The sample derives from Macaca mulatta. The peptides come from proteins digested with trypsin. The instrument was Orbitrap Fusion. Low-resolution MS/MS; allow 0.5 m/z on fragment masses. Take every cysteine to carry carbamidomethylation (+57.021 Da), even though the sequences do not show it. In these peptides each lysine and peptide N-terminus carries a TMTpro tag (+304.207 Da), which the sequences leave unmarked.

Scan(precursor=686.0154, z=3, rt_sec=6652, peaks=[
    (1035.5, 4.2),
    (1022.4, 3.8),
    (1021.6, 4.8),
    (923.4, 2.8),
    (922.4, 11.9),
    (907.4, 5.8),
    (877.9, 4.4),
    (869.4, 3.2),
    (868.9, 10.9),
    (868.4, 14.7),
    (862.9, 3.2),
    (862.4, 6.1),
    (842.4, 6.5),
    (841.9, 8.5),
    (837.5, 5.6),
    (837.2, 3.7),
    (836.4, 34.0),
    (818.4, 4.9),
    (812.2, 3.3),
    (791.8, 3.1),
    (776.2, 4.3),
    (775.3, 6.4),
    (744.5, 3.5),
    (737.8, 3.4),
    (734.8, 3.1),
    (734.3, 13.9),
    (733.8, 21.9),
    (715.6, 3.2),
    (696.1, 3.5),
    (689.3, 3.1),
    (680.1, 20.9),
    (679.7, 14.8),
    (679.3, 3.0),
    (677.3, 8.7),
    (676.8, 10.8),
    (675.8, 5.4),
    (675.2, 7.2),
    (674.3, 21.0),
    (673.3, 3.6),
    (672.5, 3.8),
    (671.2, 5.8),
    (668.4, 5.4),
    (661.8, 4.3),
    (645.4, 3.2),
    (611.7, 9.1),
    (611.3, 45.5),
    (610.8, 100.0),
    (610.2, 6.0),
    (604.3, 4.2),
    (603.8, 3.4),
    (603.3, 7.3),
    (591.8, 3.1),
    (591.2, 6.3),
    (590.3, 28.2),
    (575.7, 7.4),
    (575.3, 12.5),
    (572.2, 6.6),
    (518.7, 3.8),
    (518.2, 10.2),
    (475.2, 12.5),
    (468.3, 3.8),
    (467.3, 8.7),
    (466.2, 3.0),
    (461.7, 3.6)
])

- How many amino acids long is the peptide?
  Length: 14 residues.

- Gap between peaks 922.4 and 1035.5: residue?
  They sit 113.1 apart, and that matches leucine or isoleucine (L/I) (residue mass 113.1).

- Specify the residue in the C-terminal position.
  Arginine, symbol R.

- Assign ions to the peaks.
  610.8 -> b7 2+; 836.4 -> y7; 590.3 -> y5; 733.8 -> b9 2+; 680.1 -> precursor-H2O 3+; 868.4 -> b12-H2O 2+; 475.2 -> y4; 922.4 -> b4; 518.2 -> b5 2+; 841.9 -> b11 2+; 775.3 -> b3; 591.2 -> y5 isotope; 907.4 -> y8; 1021.6 -> y9; 1035.5 -> b5; 1022.4 -> y9 isotope; 689.3 -> y6; 923.4 -> b4 isotope

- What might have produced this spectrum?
  CYFFLNAFVDTAQR
Estimated probability: 99%
Could also be: nothing close

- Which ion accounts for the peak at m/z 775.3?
  m/z: 775.3 | Ion: b3 | Description: the first 3 residues (CYF), charge 1+